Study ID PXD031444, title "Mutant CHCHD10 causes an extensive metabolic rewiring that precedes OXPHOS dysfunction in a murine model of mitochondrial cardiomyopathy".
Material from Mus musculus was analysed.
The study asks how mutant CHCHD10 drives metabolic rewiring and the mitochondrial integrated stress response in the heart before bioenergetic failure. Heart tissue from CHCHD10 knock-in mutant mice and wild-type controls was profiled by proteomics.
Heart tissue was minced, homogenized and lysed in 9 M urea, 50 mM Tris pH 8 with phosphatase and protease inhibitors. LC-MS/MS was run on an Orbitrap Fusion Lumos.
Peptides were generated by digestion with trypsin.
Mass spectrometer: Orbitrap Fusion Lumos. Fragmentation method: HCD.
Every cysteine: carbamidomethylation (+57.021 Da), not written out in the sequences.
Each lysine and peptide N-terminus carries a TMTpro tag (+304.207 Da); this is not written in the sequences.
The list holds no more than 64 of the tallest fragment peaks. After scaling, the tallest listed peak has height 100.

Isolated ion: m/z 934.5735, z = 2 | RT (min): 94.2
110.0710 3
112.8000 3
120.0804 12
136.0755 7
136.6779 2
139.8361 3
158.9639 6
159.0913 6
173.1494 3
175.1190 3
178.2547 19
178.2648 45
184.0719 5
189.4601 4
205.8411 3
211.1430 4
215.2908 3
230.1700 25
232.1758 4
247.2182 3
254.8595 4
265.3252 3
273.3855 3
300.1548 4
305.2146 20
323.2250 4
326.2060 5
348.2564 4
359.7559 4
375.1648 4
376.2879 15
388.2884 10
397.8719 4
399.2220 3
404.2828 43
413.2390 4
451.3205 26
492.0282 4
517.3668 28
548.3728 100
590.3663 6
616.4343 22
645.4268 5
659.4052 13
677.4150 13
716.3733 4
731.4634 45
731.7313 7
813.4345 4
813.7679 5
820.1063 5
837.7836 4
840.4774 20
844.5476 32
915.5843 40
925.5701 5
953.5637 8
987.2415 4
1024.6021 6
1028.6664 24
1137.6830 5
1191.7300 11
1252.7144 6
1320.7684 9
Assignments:
m/z 451.3205: y1
m/z 548.3728: y2
m/z 677.4150: y3
m/z 840.4774: y4
m/z 953.5637: y5
m/z 1024.6021: y6
m/z 1137.6830: y7
m/z 1252.7144: y8
m/z 404.2828: b1
m/z 517.3668: b2
m/z 616.4343: b3
m/z 731.4634: b4
m/z 844.5476: b5
m/z 915.5843: b6
m/z 1028.6664: b7
m/z 1191.7300: b8
m/z 1320.7684: b9
m/z 659.4052: y3-H2O
m/z 376.2879: a1
m/z 925.5701: parent-H2O++
m/z 300.1548: int(DLA)
m/z 399.2220: int(VDLA)
m/z 413.2390: int(DLAI)
m/z 136.0755: immonium Y
m/z 305.2146: intact tag
What it could be:
1) VLVDLAIYEPK (prob. 0.99)
Modified residues: only the fixed ones
Elemental formula: C76[13C]14H148N14[15N]4O23
Monoisotopic mass: 1867.1316 Da
Error: +0.5 ppm
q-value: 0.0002
Protein match: Large ribosomal subunit protein bL20m (Mrpl20, Q9CQL4)
Species: Mus musculus
Measured neutral mass: 1867.132 Da
Order taken from the database: none